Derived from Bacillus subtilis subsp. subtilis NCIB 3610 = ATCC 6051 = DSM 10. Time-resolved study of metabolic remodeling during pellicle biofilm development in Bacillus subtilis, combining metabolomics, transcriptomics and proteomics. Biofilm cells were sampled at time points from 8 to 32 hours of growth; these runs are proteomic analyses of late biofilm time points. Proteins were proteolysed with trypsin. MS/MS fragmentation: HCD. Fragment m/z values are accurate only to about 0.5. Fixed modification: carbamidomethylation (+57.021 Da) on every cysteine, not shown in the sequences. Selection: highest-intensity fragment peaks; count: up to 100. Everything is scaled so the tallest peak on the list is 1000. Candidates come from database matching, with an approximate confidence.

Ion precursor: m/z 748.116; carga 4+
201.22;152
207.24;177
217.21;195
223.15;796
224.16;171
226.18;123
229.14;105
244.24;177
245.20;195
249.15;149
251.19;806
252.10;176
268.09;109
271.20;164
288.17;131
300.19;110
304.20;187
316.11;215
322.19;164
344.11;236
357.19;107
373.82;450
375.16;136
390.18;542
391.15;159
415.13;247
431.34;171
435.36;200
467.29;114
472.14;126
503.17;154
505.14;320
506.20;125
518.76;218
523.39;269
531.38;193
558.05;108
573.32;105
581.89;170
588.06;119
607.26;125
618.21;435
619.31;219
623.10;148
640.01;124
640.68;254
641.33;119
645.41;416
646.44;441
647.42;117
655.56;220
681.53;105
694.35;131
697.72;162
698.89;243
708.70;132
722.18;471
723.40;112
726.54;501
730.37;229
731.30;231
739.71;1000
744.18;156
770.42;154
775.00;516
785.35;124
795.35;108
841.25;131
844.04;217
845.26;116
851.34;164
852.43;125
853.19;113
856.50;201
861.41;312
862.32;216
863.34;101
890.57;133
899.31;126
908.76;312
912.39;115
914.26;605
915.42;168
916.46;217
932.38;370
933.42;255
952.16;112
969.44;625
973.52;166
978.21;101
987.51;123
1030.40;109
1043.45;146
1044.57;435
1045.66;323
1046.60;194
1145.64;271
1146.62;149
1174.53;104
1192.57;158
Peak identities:
* 390.18 = y3 +TNR
* 505.14 = y4 +D
* 618.21 = y5 +L
* 373.82 = y6^2+ +K
* 861.41 = y7 +D
* 932.38 = y8 +A
* 1174.53 = y10 +EL
* 251.19 = b2 +HL
* 322.19 = b3 +A
* 435.36 = b4 +L
* 607.26 = b6 +TA
* 518.76 = b9^2+ +YEH
* 722.18 = b12^2+ +QDY
* 844.04 = b14^2+ +PF
* 908.76 = b15^2+ +E
* 223.15 = a2
* 304.20 = b6^2+ or b3-H2O
* 770.42 = b7 or b13^2+
* 899.31 = b8 or b15-H2O^2+
* 391.15 = y3 M+1
* 506.20 = y4 M+1
* 619.31 = y5 M+1
* 862.32 = y7 M+1
* 933.42 = y8 M+1
Sequence: HLALTAYEHQDYPFEELADKLDTNR (0.99)
Chemical formula: C133H197N35O44 | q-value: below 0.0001 | Source protein: Plipastatin synthase subunit B (ppsB, P39846) | Residues: 1356-1380 | Precursor neutral mass: 2988.435 Da